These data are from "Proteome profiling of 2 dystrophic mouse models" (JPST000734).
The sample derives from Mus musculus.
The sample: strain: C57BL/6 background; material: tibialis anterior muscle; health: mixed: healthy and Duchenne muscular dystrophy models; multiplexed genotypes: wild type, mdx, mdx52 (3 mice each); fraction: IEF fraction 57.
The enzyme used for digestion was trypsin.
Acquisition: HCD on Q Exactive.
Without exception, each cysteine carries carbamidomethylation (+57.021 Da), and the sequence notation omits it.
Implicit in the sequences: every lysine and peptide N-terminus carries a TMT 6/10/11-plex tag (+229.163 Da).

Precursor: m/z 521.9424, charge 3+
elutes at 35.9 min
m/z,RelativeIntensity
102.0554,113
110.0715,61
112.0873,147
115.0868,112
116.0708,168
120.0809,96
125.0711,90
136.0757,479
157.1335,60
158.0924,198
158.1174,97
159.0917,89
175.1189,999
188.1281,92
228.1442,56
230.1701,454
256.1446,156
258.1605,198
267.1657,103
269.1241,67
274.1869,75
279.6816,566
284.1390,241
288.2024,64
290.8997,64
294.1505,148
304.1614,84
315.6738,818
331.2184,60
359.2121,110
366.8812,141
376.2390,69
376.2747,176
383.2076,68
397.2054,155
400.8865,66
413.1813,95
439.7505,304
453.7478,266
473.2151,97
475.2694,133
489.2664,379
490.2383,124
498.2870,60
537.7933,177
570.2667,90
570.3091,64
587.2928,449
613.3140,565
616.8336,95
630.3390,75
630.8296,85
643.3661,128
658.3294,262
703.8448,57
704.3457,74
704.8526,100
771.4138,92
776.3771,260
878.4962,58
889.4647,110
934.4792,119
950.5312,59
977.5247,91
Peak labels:
y1 +R	175.1189
y2 +E	304.1614
y3 +W	490.2383
y4 +P	587.2928
y4²⁺	294.1505
y5 +A	658.3294
y6 +I	771.4138
y7 +Y	934.4792
b1 +E	359.2121
b2²⁺ +R	258.1605
b3 +D	630.3390
b3²⁺	315.6738
b4²⁺ +Y	397.2054
b5²⁺ +I	453.7478
b6 +A	977.5247
b6²⁺	489.2664
b7²⁺ +P	537.7933
b8²⁺ +W	630.8296
y1-NH3	158.0924
y3-NH3	473.2151
y4-NH3	570.2667
b2-NH3	498.2870
b3-NH3	613.3140
b4-NH3	776.3771
b5-NH3	889.4647
a1	331.2184
int(PW-CO)	256.1446
int(PW)	284.1390
int(PWE)	413.1813
immonium E	102.0554
immonium R-NH3	112.0873
immonium Y	136.0757
immonium W	159.0917
tag ion	230.1701
First choice: ERDYIAPWER, confident
Modifications: only the fixed ones; Chemical formula: C68[13C]4H107N18[15N]O20; Monoisotopic mass: 1562.8044 Da; Explained intensity: 70%; Backbone bonds with an ion: 9 of 9; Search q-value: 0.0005; Taxon: Mus musculus